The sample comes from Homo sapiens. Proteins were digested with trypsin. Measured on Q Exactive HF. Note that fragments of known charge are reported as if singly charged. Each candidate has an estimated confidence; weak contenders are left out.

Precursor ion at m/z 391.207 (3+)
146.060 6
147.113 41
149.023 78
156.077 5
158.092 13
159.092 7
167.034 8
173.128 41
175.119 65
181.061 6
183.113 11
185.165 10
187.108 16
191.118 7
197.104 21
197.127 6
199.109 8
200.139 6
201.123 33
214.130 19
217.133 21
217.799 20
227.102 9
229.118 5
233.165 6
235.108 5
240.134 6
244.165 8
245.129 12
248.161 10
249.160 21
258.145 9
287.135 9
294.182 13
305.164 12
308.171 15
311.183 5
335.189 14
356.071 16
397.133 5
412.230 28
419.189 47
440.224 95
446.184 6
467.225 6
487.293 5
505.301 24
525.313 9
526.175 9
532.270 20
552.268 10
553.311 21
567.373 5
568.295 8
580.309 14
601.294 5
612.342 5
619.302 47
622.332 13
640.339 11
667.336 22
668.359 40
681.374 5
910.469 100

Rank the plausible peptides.
GRPEISLDER, confident

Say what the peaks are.
175.119 -> y1 +R, 419.189 -> y3 +DE, 532.270 -> y4 +L, 619.302 -> y5 +S, 214.130 -> b2 +GR, 311.183 -> b3 +P, 440.224 -> b4 +E, 553.311 -> b5 +I, 640.339 -> b6 +S, 158.092 -> y1-NH3, 287.135 -> y2-NH3, 601.294 -> y5-H2O, 197.104 -> b2-NH3, 622.332 -> b6-H2O, 412.230 -> a4, 525.313 -> a5, 612.342 -> a6

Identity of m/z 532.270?
m/z 532.270 corresponds to y4, i.e. the last 4 residues (LDER), charge 1+.